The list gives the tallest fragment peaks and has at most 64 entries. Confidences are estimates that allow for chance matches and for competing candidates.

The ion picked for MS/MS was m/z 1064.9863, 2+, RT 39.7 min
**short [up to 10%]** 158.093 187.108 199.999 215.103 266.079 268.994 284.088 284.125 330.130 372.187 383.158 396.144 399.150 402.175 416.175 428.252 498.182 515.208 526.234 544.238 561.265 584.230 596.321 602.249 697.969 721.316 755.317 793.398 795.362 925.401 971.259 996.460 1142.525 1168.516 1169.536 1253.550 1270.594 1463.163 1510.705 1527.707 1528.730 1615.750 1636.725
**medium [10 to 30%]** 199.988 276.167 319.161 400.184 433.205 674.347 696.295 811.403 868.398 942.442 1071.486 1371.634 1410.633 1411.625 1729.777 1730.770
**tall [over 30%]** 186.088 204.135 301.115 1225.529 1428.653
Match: NADVDSVGTQAEMHLQNN(deam)GK, probability 99%
Theoretical neutral mass: 2127.9491 Da
Mass error: +4.2 ppm
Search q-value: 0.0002
Order taken from the database: N1-A2, G19-K20
Fragment matches:
- 158.093: a2+
- 186.088: b2+
- 187.108: y2-NH3+
- 204.135: y2+
- 215.103: internal DV
- 284.088: b3-NH3+
- 301.115: b3+
- 319.161: y3+
- 330.130: internal DVD
- 372.187: a4+
- 383.158: b4-NH3+
- 400.184: b4+
- 416.175: y4-NH3+
- 433.205: y4+
- 498.182: b5-NH3+
- 515.208: b5+
- 544.238: y5-NH3+
- 561.265: y5+
- 584.230: b6-H2O+
- 602.249: b6+
- 674.347: y6+
- 811.403: y7+
- 942.442: y8+
- 1071.486: y9+
- 1142.525: y10+
- 1253.550: y11-NH3+
- 1270.594: y11+
- 1371.634: y12+
- 1410.633: y13-H2O+
- 1411.625: y13-NH3+
- 1428.653: y13+
- 1510.705: y14-NH3+
- 1527.707: y14+
- 1729.777: y16+
- 1730.770: y16+ iso1

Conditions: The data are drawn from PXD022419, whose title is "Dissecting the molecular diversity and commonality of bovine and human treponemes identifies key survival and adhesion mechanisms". Proteolysis: trypsin. The measurements were made on Q Exactive.